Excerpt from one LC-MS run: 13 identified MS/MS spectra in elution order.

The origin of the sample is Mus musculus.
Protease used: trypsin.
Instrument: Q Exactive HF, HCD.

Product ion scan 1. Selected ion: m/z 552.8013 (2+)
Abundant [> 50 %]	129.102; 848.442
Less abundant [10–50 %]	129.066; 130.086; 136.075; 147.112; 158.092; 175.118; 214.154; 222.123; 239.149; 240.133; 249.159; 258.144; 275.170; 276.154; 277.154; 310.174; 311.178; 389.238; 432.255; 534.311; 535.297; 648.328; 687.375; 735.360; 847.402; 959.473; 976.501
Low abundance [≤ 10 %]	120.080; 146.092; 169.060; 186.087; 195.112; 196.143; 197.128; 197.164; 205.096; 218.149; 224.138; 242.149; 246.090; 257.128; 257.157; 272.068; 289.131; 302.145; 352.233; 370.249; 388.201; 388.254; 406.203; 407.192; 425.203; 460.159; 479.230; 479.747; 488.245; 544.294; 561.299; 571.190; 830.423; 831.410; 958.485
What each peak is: 175.118 = y1; 432.255 = y4; 561.299 = y5; 648.328 = y6; 735.360 = y7; 848.442 = y8; 976.501 = y9; 257.157 = b2; 370.249 = b3; 831.410 = b8; 158.092 = y1-NH3; 830.423 = y8-H2O; 958.485 = y9-H2O; 959.473 = y9-NH3; 479.747 = y9-H2O(2+); 239.149 = b2-H2O; 240.133 = b2-NH3; 352.233 = b3-H2O; 544.294 = p-NH3(2+); 258.144 = internal-GTV
Sequence: KQLSSEGTVR
Confidence: secure
Chemical formula: C45H81N15O17; Error: -4.9 ppm; Cleavages seen: 8 of 9; Precursor neutral mass: 1103.588 Da

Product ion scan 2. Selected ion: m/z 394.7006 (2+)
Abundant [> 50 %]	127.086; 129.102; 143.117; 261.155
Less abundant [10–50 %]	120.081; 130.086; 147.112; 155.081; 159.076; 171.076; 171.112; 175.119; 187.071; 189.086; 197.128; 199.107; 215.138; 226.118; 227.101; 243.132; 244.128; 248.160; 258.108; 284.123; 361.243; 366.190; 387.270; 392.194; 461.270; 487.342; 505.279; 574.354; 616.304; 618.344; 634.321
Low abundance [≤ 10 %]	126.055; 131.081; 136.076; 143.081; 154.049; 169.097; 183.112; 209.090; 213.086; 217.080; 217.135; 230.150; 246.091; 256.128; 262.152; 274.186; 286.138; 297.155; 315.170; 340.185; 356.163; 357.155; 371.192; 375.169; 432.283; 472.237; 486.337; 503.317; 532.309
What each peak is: 147.112 = y1; 261.155 = y2; 392.194 = y3; 505.279 = y4; 634.321 = y5; 366.190 = y6(2+); 155.081 = b2; 284.123 = b3; 129.102 = y1-H2O; 130.086 = y1-NH3; 244.128 = y2-NH3; 375.169 = y3-NH3; 616.304 = y5-H2O; 127.086 = a2; 256.128 = a3; 340.185 = internal-PEL
Sequence: GPELMNK
Confidence: secure
Chemical formula: C33H57N9O11S; Error: -4.0 ppm; Cleavages seen: 6 of 6; Precursor neutral mass: 787.387 Da

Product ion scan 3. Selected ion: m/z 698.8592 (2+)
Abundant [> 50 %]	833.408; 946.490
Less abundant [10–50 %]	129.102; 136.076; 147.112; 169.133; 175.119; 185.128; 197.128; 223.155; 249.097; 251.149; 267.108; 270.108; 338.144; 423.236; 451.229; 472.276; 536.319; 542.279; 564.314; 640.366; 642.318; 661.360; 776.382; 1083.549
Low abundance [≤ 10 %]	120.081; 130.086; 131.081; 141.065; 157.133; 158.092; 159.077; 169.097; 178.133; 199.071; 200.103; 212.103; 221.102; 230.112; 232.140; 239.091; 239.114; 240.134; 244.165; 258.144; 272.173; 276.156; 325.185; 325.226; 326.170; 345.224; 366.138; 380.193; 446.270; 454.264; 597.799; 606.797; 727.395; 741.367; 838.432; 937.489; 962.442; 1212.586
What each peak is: 175.119 = y1; 232.140 = y2; 345.224 = y3; 446.270 = y4; 661.360 = y6; 776.382 = y7; 833.408 = y8; 946.490 = y9; 1083.549 = y10; 542.279 = y10(2+); 1212.586 = y11; 606.797 = y11(2+); 642.318 = y12(2+); 185.128 = b2; 451.229 = b4; 564.314 = b5; 158.092 = y1-NH3; 597.799 = y11-H2O(2+); 157.133 = a2; 423.236 = a4; 536.319 = a5; 212.103 = internal-QT-H2O; 223.155 = internal-HL-CO; 230.112 = internal-QT; 239.114 = internal-EH-CO; 249.097 = internal-EH-H2O; 251.149 = internal-HL; 267.108 = internal-EH; 338.144 = internal-AEH; 380.193 = internal-EHL
Sequence: IAEHLGDSQTLGR
Confidence: secure
Chemical formula: C58H97N19O21; Error: -4.9 ppm; Cleavages seen: 11 of 12; Precursor neutral mass: 1395.704 Da
Apparently also in the isolation window: ASEPVKEPVQTAQSPAPVEK [z=3] - 147.112 = y1; 159.077 = b2; 276.156 = y2; 472.276 = y4; 640.366 = y6; 727.395 = y7; 838.432 = b8; 937.489 = b9

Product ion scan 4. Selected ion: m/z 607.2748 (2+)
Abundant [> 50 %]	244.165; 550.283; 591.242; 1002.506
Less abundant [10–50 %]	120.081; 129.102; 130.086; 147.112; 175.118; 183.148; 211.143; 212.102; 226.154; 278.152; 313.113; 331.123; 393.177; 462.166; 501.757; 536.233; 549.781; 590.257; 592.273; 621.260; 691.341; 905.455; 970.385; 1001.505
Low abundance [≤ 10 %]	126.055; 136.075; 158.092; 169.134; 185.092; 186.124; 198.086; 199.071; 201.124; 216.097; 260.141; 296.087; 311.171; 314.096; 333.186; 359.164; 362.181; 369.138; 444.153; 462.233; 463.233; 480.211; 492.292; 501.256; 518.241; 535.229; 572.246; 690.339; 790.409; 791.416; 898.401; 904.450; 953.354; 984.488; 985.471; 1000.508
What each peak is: 147.112 = y1; 244.165 = y2; 359.164 = b3; 621.260 = b5; 970.385 = b8; 129.102 = y1-H2O; 130.086 = y1-NH3; 226.154 = y2-H2O; 953.354 = b8-NH3; 120.081 = imm(F)
Sequence: RSDFDFSDPK
Confidence: probable
Chemical formula: C53H76N14O19; Error: -5.0 ppm; Cleavages seen: 4 of 9; Precursor neutral mass: 1212.535 Da

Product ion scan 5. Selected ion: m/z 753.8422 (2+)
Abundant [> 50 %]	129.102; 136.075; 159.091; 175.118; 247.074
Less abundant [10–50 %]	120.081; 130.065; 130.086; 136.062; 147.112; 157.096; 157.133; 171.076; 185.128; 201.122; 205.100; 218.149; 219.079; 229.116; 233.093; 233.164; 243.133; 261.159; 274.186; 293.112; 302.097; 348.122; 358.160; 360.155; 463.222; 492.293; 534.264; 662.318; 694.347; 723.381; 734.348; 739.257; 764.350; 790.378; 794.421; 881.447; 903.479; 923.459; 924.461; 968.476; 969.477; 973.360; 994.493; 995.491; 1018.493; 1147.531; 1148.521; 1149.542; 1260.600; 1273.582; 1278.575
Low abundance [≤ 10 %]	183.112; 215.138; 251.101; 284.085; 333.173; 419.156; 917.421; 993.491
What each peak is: 175.118 = y1; 463.222 = y5; 534.264 = y6; 662.318 = y7; 790.378 = y8; 903.479 = y9; 1018.493 = y10; 1147.531 = y11; 1260.600 = y12; 247.074 = b2; 360.155 = b3; 219.079 = a2; 358.160 = internal-IED
Sequence: DMIEDIQQAGSGSR
Confidence: secure
Chemical formula: C59H99N19O25S; Error: -5.4 ppm; Cleavages seen: 9 of 13; Precursor neutral mass: 1505.670 Da

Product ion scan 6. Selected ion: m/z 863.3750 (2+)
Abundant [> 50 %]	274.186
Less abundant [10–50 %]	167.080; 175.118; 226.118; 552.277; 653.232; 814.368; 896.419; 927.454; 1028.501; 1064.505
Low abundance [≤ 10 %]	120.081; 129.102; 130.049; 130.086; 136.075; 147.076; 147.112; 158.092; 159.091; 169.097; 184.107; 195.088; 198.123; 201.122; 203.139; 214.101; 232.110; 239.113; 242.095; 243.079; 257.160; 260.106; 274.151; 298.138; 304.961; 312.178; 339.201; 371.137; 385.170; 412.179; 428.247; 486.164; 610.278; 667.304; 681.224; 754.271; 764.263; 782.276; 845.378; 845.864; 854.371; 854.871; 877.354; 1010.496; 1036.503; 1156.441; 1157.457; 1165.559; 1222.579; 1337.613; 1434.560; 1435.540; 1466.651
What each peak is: 175.118 = y1; 274.186 = y2; 552.277 = y4; 667.304 = y5; 814.368 = y6; 927.454 = y7; 1028.501 = y8; 1165.559 = y9; 1222.579 = y10; 1337.613 = y11; 1466.651 = y12; 260.106 = b2; 158.092 = y1-NH3; 257.160 = y2-NH3; 1010.496 = y8-H2O; 242.095 = b2-H2O; 243.079 = b2-NH3; 371.137 = b3-H2O; 486.164 = b4-H2O; 681.224 = b6-NH3; 782.276 = b7-NH3; 1157.457 = b10-NH3; 1434.560 = b12-H2O; 1435.540 = b12-NH3; 232.110 = a2; 854.371 = p-H2O(2+); 854.871 = p-NH3(2+); 195.088 = internal-GH; 239.113 = internal-HT; 120.081 = imm(F); 136.075 = imm(Y)
Sequence: QMEDGHTLFDYDVR
Confidence: secure
Chemical formula: C74H108N20O26S; Error: -6.4 ppm; Cleavages seen: 11 of 13; Precursor neutral mass: 1724.735 Da

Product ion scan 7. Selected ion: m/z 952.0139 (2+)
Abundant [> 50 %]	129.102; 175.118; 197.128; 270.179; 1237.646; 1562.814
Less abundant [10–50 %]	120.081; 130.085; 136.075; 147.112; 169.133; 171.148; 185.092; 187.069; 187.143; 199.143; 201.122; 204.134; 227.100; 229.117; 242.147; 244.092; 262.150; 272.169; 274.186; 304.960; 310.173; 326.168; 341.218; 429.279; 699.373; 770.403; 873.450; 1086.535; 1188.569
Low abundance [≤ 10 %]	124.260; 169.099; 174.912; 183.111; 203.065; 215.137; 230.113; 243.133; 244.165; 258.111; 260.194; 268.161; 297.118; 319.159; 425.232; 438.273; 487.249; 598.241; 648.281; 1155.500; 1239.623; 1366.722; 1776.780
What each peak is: 175.118 = y1; 699.373 = y6; 770.403 = y7; 1237.646 = y11; 1562.814 = y14; 199.143 = b2; 270.179 = b3; 341.218 = b4; 438.273 = b5; 171.148 = a2; 242.147 = internal-VAA; 326.168 = internal-PVE
Sequence: VVAAPVEPEQLAGPELQR
Confidence: secure
Chemical formula: C84H139N23O27; Error: -4.1 ppm; Cleavages seen: 8 of 17; Precursor neutral mass: 1902.013 Da

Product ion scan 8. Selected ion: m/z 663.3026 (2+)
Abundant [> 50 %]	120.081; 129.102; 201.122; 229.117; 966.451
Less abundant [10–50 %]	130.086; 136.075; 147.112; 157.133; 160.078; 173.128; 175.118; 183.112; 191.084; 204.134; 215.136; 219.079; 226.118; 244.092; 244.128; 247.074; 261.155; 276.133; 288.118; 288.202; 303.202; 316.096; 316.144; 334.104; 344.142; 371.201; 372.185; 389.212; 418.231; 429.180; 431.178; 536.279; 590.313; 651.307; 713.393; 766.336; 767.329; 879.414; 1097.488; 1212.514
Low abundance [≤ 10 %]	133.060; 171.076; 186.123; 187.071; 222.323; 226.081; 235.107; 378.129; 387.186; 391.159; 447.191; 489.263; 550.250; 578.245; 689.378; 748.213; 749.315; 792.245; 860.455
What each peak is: 147.112 = y1; 261.155 = y2; 389.212 = y3; 536.279 = y4; 651.307 = y5; 766.336 = y6; 879.414 = y7; 966.451 = y8; 1097.488 = y9; 1212.514 = y10; 229.117 = b2; 447.191 = b4; 129.102 = y1-H2O; 130.086 = y1-NH3; 244.128 = y2-NH3; 371.201 = y3-H2O; 372.185 = y3-NH3; 429.180 = b4-H2O; 201.122 = a2; 191.084 = internal-MS-CO; 219.079 = internal-MS; 247.074 = internal-DM; 276.133 = internal-FQ; 316.096 = internal-DMS-H2O; 334.104 = internal-DMS; 344.142 = internal-LDD; 378.129 = internal-DDF; 391.159 = internal-DFQ; 431.178 = internal-SLDD; 120.081 = imm(F)
Sequence: IDMSLDDFQNK
Confidence: secure
Chemical formula: C56H88N14O21S; Error: -4.7 ppm; Cleavages seen: 10 of 10; Precursor neutral mass: 1324.591 Da

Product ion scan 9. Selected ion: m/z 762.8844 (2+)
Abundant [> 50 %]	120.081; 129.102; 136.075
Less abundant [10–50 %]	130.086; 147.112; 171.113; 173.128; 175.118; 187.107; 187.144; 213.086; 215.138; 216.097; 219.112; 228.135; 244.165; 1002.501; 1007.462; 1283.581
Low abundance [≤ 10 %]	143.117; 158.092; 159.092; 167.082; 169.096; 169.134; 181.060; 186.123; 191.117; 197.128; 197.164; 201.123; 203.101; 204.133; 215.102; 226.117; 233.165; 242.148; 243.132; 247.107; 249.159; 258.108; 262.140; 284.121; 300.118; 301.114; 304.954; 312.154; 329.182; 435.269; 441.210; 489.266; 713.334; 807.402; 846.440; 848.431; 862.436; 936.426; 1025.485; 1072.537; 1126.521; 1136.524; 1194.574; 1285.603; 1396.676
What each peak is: 175.118 = y1; 435.269 = y3; 807.402 = y6; 936.426 = y7; 1007.462 = y8; 1136.524 = y9; 1283.581 = y10; 1396.676 = y11; 158.092 = y1-NH3; 120.081 = imm(F)
Sequence: KLFEAEEQDLFR
Confidence: secure
Chemical formula: C69H105N17O22; Error: -5.1 ppm; Cleavages seen: 8 of 11; Precursor neutral mass: 1523.754 Da

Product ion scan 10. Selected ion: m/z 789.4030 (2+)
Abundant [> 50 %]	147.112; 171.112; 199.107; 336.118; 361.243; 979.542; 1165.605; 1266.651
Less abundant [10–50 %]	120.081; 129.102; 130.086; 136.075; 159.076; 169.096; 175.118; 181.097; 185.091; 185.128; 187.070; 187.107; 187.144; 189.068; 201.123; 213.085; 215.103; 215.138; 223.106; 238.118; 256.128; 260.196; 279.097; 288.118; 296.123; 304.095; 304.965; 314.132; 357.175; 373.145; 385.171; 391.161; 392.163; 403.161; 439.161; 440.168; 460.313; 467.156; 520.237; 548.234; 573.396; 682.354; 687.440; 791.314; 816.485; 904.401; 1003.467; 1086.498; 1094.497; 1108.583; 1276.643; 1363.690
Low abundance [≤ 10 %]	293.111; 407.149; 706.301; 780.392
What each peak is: 147.112 = y1; 260.196 = y2; 361.243 = y3; 460.313 = y4; 573.396 = y5; 687.440 = y6; 816.485 = y7; 979.542 = y8; 1108.583 = y9; 1165.605 = y10; 1266.651 = y11; 682.354 = y12(2+); 215.103 = b2; 129.102 = y1-H2O; 130.086 = y1-NH3; 187.107 = a2; 780.392 = p-H2O(2+); 238.118 = internal-PTG-H2O; 256.128 = internal-PTG; 288.118 = internal-TGE; 296.123 = internal-DPT-H2O; 314.132 = internal-DPT; 357.175 = internal-ENL; 385.171 = internal-PTGE; 520.237 = internal-YENL; 548.234 = internal-PTGEY; 136.075 = imm(Y)
Sequence: VDPTGEYENLVTIK
Confidence: secure
Chemical formula: C70H112N16O25; Error: -4.4 ppm; Cleavages seen: 12 of 13; Precursor neutral mass: 1576.791 Da

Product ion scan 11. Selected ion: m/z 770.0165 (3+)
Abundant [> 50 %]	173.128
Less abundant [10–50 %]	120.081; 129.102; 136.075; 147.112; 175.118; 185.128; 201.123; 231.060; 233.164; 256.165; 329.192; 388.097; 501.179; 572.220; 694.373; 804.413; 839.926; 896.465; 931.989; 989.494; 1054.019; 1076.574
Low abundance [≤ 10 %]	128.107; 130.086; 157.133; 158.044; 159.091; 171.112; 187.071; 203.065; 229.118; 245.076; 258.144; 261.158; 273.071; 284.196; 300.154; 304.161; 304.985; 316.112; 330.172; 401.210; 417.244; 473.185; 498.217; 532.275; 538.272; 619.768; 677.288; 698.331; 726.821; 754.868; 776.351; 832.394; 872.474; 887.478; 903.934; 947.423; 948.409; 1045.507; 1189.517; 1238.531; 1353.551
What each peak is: 175.118 = y1; 304.161 = y2; 417.244 = y3; 532.275 = y4; 832.394 = y6; 947.423 = y7; 1189.517 = y10; 261.158 = b2; 233.164 = a2; 120.081 = imm(F); 159.091 = imm(W)
Sequence: FLSLSAAEGNEGGQDNWDLER
Confidence: probable
Chemical formula: C98H146N28O37; Error: -5.5 ppm; Cleavages seen: 8 of 20; Precursor neutral mass: 2307.028 Da

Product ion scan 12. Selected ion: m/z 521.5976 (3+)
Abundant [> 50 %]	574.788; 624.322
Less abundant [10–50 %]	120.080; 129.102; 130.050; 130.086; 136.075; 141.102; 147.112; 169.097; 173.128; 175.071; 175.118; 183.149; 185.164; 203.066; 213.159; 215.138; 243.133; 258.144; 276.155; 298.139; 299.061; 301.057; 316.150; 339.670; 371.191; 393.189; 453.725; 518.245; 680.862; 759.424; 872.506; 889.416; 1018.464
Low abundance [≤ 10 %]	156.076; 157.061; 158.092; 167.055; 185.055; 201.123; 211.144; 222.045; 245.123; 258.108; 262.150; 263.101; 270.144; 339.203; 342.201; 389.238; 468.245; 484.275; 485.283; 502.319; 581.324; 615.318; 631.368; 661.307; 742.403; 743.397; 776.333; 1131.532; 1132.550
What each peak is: 175.118 = y1; 262.150 = y2; 393.189 = y3; 339.670 = y5(2+); 453.725 = y7(2+); 518.245 = y8(2+); 574.788 = y9(2+); 624.322 = y10(2+); 680.862 = y11(2+); 203.066 = b2; 316.150 = b3; 158.092 = y1-NH3; 245.123 = y2-NH3; 661.307 = y5-NH3; 776.333 = y6-NH3; 889.416 = y7-NH3; 1018.464 = y8-NH3; 615.318 = y10-H2O(2+); 185.055 = b2-H2O; 298.139 = b3-H2O; 175.071 = a2; 173.128 = internal-SI-CO; 185.164 = internal-IV-CO; 201.123 = internal-SI; 213.159 = internal-IV; 215.138 = internal-LE-CO; 243.133 = internal-LE; 342.201 = internal-VLE
Sequence: DSIVLELDREMSR
Confidence: secure
Chemical formula: C64H111N19O24S; Error: -3.9 ppm; Cleavages seen: 9 of 12; Precursor neutral mass: 1561.771 Da

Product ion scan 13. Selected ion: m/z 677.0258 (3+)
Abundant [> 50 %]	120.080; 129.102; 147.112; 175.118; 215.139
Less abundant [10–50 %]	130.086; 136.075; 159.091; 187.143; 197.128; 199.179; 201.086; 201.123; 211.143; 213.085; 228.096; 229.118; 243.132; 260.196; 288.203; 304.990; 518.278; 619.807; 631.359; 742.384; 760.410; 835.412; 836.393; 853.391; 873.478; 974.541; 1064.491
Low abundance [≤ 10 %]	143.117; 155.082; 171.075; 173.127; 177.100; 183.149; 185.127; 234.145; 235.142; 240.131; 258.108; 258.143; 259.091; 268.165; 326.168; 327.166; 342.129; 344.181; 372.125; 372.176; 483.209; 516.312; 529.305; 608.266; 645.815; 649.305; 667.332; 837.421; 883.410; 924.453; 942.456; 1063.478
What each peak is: 147.112 = y1; 260.196 = y2; 518.278 = y4; 631.359 = y5; 760.410 = y6; 873.478 = y7; 974.541 = y8; 258.143 = b2; 742.384 = b6; 942.456 = b8; 129.102 = y1-H2O; 130.086 = y1-NH3; 240.131 = b2-H2O; 853.391 = b7-H2O; 924.453 = b8-H2O; 326.168 = internal-TLE-H2O; 344.181 = internal-TLE; 372.176 = internal-ELE
Sequence: EKQQEVEAITLELEELK
Confidence: secure
Chemical formula: C88H149N21O33; Error: -3.5 ppm; Cleavages seen: 10 of 16; Precursor neutral mass: 2028.056 Da